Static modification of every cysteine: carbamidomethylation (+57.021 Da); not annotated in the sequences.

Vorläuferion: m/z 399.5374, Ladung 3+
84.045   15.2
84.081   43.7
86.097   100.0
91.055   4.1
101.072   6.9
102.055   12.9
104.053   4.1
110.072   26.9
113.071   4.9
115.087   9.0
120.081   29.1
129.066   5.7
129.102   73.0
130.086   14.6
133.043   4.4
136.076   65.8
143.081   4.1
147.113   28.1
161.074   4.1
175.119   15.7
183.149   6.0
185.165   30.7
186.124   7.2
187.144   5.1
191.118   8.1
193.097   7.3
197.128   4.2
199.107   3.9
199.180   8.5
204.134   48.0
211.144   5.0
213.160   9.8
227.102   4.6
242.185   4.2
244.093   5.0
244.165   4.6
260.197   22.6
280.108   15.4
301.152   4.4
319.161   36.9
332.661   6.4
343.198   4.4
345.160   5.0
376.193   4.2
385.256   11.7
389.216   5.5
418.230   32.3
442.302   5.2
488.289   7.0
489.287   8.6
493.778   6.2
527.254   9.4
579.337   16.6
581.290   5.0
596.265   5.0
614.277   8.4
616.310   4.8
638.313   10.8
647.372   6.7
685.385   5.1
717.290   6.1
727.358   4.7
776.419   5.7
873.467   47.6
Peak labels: 84.045 is Imm-E-H2O; 84.081 is Imm-K-NH3; 86.097 is Imm-L/I; 102.055 is Imm-E; 104.053 is Imm-M; 129.102 is y(1)-H2O; 130.086 is y(1)-NH3; 136.076 is Imm-Y; 147.113 is y(1); 186.124 is y(2)-H2O; 204.134 is y(2); 242.185 is b(2); 301.152 is y(3)-H2O; 319.161 is y(3); 418.230 is y(4); 581.290 is y(5); 616.310 is b(6); 638.313 is y(6)
First choice: LKGMEGYVDGK
Reliability: secure
Runners-up: none close
PTMs: none | Calculated mass: 1195.5907 Da | Precursor mass error: -0.3 ppm | Explained intensity: 54% | Bond coverage: 7 of 10 | Source protein: Uncharacterized protein (NEMVEDRAFT_v1g243071, A7S5U8)

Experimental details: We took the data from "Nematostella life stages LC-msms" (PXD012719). The specimen is from Nematostella vectensis. The proteins had been digested by trypsin. Mass spectrometer: Q Exactive. Multiply charged fragments may be listed at their singly charged m/z, since the data were charge-deconvoluted.